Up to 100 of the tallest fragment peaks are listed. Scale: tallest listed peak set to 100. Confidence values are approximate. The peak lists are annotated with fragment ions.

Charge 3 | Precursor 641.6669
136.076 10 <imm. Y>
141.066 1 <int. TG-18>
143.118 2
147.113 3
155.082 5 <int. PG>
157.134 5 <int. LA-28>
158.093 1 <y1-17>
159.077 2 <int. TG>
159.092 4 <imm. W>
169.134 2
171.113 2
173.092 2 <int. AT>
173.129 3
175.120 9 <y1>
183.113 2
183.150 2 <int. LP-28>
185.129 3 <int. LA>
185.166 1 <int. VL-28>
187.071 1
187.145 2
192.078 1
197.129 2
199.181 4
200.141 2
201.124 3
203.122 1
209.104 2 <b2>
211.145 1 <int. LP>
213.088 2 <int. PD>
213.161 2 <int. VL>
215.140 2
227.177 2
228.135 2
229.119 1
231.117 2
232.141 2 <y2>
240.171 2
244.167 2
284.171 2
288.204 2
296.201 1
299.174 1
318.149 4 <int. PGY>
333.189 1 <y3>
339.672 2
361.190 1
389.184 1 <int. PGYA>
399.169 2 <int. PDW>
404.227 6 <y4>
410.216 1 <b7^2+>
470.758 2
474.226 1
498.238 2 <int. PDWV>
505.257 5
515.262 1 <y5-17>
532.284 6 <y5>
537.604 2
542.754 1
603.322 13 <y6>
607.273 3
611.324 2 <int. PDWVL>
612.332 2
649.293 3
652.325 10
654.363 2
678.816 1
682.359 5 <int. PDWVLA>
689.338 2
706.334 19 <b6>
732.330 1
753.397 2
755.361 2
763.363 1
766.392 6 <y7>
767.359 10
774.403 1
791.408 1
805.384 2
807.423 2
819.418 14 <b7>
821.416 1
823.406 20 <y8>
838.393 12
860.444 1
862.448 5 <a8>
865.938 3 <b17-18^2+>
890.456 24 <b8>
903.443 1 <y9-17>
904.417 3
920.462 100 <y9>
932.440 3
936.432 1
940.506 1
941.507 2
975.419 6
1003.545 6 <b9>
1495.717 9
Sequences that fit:
1. AHPDWVLALPGYAQATGR (prob. 99%)
Theoretical neutral mass: 1921.9799 Da | Precursor mass error: -0.5 ppm | Share of listed intensity explained: 67% | Bond coverage: 13 of 17 | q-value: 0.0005 | Stretches of unproven order: A1-H2, P3-V6

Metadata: The sample under study is from Enterobacter cloacae. Sample details: strain: ATCC 23355; material: cell lysate; extract: streptavidin enrichment of click-labelled proteins. The enzyme used for digestion was trypsin. The experiment used Q Exactive Plus as its mass spectrometer. Processing: isotope clusters collapsed and converted to charge 1; other peaks left as measured.